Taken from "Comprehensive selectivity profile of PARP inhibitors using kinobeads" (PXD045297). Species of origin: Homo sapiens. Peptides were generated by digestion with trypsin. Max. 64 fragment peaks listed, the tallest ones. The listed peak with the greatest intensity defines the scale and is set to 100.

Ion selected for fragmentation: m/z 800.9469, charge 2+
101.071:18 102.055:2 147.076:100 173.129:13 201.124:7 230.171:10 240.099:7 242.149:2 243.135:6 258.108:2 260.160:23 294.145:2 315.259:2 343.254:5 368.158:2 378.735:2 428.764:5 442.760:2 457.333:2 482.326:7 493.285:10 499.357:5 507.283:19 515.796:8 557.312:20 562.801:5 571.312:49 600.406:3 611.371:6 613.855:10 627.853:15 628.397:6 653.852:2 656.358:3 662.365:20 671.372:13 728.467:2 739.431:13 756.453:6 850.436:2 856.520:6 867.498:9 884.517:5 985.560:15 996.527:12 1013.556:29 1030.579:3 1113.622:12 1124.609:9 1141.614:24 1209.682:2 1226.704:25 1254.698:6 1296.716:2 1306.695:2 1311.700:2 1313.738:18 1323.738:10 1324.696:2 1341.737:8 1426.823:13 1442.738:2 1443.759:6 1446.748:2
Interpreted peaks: 147.076 y1 +Q, 260.160 y2 +L, 343.254 b1 +(+229.16)-I, 499.357 b2 +R, 628.397 b3 +E, 756.453 b4 +Q, 884.517 b5 +Q, 442.760 b5(2+), 1013.556 b6 +E, 507.283 b6(2+), 1141.614 b7 +Q, 571.312 b7(2+), 1254.698 b8 +L, 627.853 b8(2+), 1341.737 b9 +S, 671.372 b9(2+), 242.149 y2-18, 243.135 y2-17, 482.326 b2-17, 611.371 b3-17, 739.431 b4-17, 996.527 b6-17, 562.801 b7-17(2+), 1324.696 b9-17, 662.365 b9-18(2+), 315.259 a1, 600.406 a3, 856.520 a5, 985.560 a6, 1113.622 a7, 1226.704 a8, 1313.738 a9, 173.129 int(LS-28), 201.124 int(LS), 240.099 int(EQ-18), 258.108 int(EQ), 101.071 Imm-Q, 102.055 Imm-E, 230.171 whole tag
Top hit: (+229.16)-IREQQEQLSLQ
Chance of being right: 0.99
Formula: C65[13C]4H118N19[15N]O23; Calculated mass: 1599.8783 Da; Error: +0.6 ppm; Share of listed intensity explained: 80%; Backbone bonds with an ion: 10 of 10; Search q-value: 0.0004; Organism: Homo sapiens; Measured neutral mass: 1599.879 Da; Termini: one end was not made by the enzyme